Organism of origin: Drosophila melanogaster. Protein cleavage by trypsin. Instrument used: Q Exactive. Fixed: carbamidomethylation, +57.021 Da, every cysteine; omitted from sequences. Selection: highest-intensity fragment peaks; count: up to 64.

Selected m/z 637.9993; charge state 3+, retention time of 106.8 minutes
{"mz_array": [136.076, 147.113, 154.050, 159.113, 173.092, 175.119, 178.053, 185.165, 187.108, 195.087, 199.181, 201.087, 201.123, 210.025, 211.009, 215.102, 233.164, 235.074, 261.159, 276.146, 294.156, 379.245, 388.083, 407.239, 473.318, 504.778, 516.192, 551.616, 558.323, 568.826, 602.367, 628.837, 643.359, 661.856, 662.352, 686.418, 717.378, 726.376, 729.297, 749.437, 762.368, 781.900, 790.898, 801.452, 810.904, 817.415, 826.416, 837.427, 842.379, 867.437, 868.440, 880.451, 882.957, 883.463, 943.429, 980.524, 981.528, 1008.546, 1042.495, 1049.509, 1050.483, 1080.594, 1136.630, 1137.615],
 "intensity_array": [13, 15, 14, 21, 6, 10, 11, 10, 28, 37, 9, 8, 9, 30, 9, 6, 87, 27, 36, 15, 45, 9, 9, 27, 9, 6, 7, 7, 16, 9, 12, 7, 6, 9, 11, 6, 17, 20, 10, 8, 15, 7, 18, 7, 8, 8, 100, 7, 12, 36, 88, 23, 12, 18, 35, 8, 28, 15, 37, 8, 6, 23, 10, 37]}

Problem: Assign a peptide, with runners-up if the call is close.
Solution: FLAEEADKKYDEVARK (99%)

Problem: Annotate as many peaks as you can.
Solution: y1 147.113 | y4 473.318 | y5 602.367 | y7 880.451 | y8 1008.546 | y8²⁺ 504.778 | y9 1136.630 | y9²⁺ 568.826 | y11²⁺ 661.856 | y12²⁺ 726.376 | y13²⁺ 790.898 | y14²⁺ 826.416 | y15²⁺ 882.957 | b2 261.159 | y13-H2O²⁺ 781.900 | y14-H2O²⁺ 817.415 | a2 233.164 | Imm-Y 136.076 | y15²⁺ isotope 883.463

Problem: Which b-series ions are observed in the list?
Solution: b2.

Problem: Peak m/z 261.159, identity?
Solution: m/z 261.159, ion b2, the first 2 residues (FL), charge 1+.

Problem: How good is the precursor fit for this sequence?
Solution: Taking 637.9985 as the calculated m/z, the error equals +1.2 ppm.

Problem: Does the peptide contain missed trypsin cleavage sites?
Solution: No cut occurred after K8, K9 and R15, so the count is 3.